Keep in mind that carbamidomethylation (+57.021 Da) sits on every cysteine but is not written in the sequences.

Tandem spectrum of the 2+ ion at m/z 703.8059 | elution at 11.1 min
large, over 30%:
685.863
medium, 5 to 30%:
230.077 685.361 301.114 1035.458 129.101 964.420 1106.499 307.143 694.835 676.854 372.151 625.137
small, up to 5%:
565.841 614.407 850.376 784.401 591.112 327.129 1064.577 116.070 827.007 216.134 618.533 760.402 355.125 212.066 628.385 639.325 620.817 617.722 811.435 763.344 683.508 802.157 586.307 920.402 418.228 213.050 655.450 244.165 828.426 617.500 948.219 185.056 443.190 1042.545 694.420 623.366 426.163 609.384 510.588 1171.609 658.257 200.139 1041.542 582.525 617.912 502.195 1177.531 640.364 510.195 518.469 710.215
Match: DNAAANSSEESSKP - 0.99
Modified residues: none | Share of listed intensity explained: 27% | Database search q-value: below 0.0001 | Observed mass: 1405.597 Da | Order not fixed by the main ion series: D1-N2, S8-E10
Labelled peaks: 116.070: y1, 212.066: b2-H2O, 213.050: b2-NH3, 230.077: b2, 244.165: y2, 301.114: b3, 355.125: b4-NH3, 372.151: b4, 418.228: y4, 426.163: b5-NH3, 443.190: b5, 763.344: y7, 850.376: y8, 964.420: y9, 1035.458: y10, 1106.499: y11, 1177.531: y12

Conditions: The origin of the sample is Lathyrus oleraceus. Recorded for this sample: material: chloroplast membrane fraction; extract: sucrose gradient membrane fraction, in-gel tryptic digest. Enzyme used for proteolysis: trypsin. Spectra were acquired on Orbitrap Eclipse.